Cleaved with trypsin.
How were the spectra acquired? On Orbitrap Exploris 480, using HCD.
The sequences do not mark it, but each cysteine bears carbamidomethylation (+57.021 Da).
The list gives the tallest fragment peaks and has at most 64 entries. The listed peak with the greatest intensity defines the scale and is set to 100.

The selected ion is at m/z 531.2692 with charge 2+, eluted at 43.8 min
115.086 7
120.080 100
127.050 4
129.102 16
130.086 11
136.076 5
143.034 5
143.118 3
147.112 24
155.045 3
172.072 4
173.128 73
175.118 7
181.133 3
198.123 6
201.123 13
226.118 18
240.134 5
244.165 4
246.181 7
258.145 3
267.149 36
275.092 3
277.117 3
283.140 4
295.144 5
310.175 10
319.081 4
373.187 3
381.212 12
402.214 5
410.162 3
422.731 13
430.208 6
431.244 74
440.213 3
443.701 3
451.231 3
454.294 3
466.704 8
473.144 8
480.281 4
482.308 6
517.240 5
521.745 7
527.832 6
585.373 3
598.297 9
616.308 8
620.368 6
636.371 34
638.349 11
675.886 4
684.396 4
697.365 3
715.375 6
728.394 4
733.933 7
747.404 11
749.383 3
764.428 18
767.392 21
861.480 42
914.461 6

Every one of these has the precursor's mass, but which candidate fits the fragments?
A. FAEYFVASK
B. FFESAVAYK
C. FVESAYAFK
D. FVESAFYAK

FFESAVAYK (B). Matched b and y ions by option: 2 for A, 8 for B, 2 for C and 3 for D.

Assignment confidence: high
Explained peaks: 120.08 Imm-F, 129.10 y_1-18, 130.09 y_1-17, 136.08 Imm-Y, 147.11 y_1, 240.13 SAV-18 internal, 258.15 SAV internal, 267.15 a_2, 295.14 b_2, 310.18 y_2, 381.21 y_3, 480.28 y_4, 638.35 y_6, 749.38 y_7-18, 767.39 y_7, 914.46 y_8